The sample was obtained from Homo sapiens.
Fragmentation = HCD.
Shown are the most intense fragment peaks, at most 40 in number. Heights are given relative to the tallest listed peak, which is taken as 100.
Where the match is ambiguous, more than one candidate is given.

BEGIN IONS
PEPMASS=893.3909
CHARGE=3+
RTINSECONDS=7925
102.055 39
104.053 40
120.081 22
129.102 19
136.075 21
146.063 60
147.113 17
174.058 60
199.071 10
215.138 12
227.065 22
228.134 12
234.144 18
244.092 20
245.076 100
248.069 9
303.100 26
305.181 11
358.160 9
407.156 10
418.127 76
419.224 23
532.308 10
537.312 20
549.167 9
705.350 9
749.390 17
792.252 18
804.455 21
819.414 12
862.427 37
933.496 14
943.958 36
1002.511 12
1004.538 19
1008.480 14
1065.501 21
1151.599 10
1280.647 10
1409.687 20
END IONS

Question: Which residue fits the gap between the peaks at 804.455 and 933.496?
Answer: The step is 129.041; glutamate (E) has residue mass 129.043 and matches it.

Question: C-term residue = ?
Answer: Lysine [K].

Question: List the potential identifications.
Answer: (ac)-MEDMNEYSNIEEFAEGSKINASK (near certain)

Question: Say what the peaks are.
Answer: internal-ED 245.076; b3 418.127; b1 174.058; a1 146.063; immonium M 104.053; immonium E 102.055; y16 2+ 862.427; y17 2+ 943.958; b2 303.100; y4 419.224; internal-ED-H2O 227.065; immonium F 120.081; y19 2+ 1065.501; immonium Y 136.075; y8 804.455; internal-NE 244.092; y13 1409.687; y1-H2O 129.102; y10 1004.538; b6 792.252; y2 234.144; y1 147.113; y9 933.496; y18 2+ 1008.480; internal-NI 228.134; y3 305.181; y11 1151.599; y12 1280.647; y5 532.308; internal-NEY 407.156; y13 2+ 705.350; b4 549.167